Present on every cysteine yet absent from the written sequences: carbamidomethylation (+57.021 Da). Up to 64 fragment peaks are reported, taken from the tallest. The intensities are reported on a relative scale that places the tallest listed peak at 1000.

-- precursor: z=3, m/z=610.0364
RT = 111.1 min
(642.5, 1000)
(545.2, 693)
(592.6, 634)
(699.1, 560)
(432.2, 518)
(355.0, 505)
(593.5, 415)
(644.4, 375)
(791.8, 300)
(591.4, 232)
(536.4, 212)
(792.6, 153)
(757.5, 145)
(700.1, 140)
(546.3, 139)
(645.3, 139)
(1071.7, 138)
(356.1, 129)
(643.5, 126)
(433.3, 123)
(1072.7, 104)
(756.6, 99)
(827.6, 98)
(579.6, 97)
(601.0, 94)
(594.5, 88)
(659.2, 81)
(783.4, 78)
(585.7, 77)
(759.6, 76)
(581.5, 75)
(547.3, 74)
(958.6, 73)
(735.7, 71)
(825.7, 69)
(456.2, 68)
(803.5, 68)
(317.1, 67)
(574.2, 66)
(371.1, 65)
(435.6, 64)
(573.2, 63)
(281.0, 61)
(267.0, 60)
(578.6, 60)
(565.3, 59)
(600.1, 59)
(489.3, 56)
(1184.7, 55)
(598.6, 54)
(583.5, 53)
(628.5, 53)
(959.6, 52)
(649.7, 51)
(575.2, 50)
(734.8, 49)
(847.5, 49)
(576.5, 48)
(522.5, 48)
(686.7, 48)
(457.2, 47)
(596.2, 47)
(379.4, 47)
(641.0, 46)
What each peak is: 317.1 -> y3 +AAR; 432.2 -> y4 +D; 545.2 -> y5 +L; 644.4 -> y6 +V; 757.5 -> y7 +L; 379.4 -> y7++; 489.3 -> b4; 958.6 -> b8; 1071.7 -> b9 +L; 536.4 -> b9++; 1184.7 -> b10 +L; 592.6 -> b10++; 642.5 -> b11++ +V; 699.1 -> b12++ +L; 756.6 -> b13++ +D; 791.8 -> y14++ or b14++; 827.6 -> b15++ or b7-H2O; 433.3 -> y4 isotope; 546.3 -> y5 isotope; 645.3 -> y6 isotope; 959.6 -> b8 isotope; 1072.7 -> b9 isotope
Putative peptide: FVLEDKLILLVLDAAR
Posterior probability: 0.99
Chemical formula: C86H146N20O23; Calculated monoisotopic mass: 1827.0870 Da; Precursor mass error: +0.2 ppm; Share of listed intensity explained: 59%; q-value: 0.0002; Order not fixed by the main ion series: F1-E4, D5-I8, A14-R16

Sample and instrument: The digest was prepared with trypsin. Run on LTQ Orbitrap Elite, fragmented with CID. MS2 resolution: low (0.5 m/z tolerance).